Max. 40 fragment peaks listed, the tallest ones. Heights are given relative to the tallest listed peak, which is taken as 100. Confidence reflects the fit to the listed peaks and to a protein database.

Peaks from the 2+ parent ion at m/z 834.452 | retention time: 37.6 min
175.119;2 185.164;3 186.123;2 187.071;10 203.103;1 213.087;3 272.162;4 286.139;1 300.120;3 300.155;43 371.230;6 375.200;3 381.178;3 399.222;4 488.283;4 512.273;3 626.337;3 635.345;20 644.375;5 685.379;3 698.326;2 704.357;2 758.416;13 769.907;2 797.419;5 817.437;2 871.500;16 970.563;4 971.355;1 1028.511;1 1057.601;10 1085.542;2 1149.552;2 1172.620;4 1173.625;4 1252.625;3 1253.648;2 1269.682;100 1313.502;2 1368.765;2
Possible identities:
1) GELVPDSVINGVIAER: very high, 99%
Formula: C72H122N20O25
Monoisotopic mass: 1666.8890 Da
Matched intensity: 87%
Cleavages seen: 12 of 15
From protein: Adenylate kinase (adk, A0A0D8FWU5)
Location: 62-77
Precursor neutral mass: 1666.889 Da
Interpreted peaks:
y1 +R	175.119
y3 +AE	375.200
y4 +I	488.283
y6 +GV	644.375
y7 +N	758.416
y8 +I	871.500
y9 +V	970.563
y10 +S	1057.601
y11 +D	1172.620
y12 +P	1269.682
y12(2+)	635.345
y13 +V	1368.765
b2 +GE	187.071
b3 +L	300.155
b4 +V	399.222
b7 +PDS	698.326
y12-18(2+)	626.337
a3	272.162
a4	371.230
int PD	213.087
int PDS	300.120
int PDSVI	512.273
y11+i	1173.625

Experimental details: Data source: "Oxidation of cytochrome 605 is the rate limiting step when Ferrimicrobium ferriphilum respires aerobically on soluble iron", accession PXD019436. Sample from Ferrimicrobium acidiphilum DSM 19497. Digestion protease: trypsin. Measured on Orbitrap Fusion (HCD).